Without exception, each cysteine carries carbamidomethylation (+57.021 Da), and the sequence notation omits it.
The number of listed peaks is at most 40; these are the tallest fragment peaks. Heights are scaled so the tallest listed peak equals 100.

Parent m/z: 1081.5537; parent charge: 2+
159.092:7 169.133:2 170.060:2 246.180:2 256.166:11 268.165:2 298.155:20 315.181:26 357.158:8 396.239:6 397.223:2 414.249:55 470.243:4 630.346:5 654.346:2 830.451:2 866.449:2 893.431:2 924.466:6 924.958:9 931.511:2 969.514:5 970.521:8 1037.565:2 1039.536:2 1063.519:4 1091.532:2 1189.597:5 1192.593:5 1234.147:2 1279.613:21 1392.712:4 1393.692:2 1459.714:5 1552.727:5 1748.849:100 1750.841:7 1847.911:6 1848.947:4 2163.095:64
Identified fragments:
246.180: y2
630.346: y6
830.451: y8
931.511: y9
1091.532: y10
1192.593: y11
1279.613: y12
1392.712: y13
1552.727: y14
1847.911: y17
924.466: y17^2
315.181: b2
414.249: b3
970.521: b8
1748.849: b15
298.155: b2-NH3
396.239: b3-H2O
397.223: b3-NH3
866.449: b7-NH3
268.165: internal PAV
357.158: internal PVC
470.243: internal PVCI
159.092: imm. W
Candidates:
* WKVPVCISTCTSLSEPAVK	near certain, 99%
Modifications: only the fixed ones
Error: +0.8 ppm
Share of listed intensity explained: 70%
Cleavages seen: 12 of 18
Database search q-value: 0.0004
Protein match: Aminopeptidase (NEMVEDRAFT_v1g240852, A7RUV9)
Residues: 491-509
Species: Nematostella vectensis
Precursor neutral mass: 2161.093 Da
Order not fixed by the main ion series: W1-K2, P4-V5, S12-L13, S14-E15, P16-A17, V18-K19

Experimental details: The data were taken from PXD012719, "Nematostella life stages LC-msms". The analysed material came from Nematostella vectensis. For digestion, trypsin was used. The mass spectrometer used for acquisition was Q Exactive. Peaks come from MaxQuant's processed lists, in which most multiply charged fragments are given as 1+.